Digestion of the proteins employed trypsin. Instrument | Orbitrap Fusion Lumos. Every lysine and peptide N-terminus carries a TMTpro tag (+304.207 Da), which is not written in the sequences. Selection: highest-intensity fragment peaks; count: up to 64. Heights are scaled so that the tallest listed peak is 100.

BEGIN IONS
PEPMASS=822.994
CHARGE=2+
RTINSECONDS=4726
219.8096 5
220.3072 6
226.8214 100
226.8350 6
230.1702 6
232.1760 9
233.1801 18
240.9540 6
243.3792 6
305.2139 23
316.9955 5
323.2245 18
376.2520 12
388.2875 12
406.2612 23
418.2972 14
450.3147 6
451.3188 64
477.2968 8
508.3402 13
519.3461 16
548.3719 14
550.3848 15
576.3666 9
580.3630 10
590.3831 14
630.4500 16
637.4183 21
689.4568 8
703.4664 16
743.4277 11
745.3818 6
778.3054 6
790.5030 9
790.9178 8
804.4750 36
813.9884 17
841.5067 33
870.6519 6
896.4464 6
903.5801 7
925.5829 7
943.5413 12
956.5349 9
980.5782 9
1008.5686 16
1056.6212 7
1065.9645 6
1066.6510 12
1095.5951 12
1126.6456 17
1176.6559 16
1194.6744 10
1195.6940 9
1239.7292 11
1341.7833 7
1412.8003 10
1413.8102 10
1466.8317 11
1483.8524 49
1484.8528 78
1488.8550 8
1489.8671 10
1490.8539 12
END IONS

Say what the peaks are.
451.32 y1 | 550.38 y2 | 637.42 y3 | 841.51 y5 | 956.53 y6 | 1126.65 y8 | 1239.73 y9 | 406.26 b1 | 519.35 b2 | 576.37 b3 | 689.46 b4 | 804.48 b5 | 1008.57 b7 | 1095.60 b8 | 1194.67 b9 | 1176.66 b9-H2O | 548.37 a3 | 813.99 precursor-H2O(2+) | 305.21 cleaved tag

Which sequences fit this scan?
TLGLDGFSVK (prob. 99%)

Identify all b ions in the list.
b1, b2, b3, b4, b5, b7, b8 and b9.

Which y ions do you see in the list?
y1, y2, y3, y5, y6, y8 and y9.

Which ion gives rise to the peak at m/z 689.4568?
For m/z 689.4568, the assignment is b4: the first 4 residues (TLGL), charge 1+.

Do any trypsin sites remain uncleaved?
Missed cleavages: none.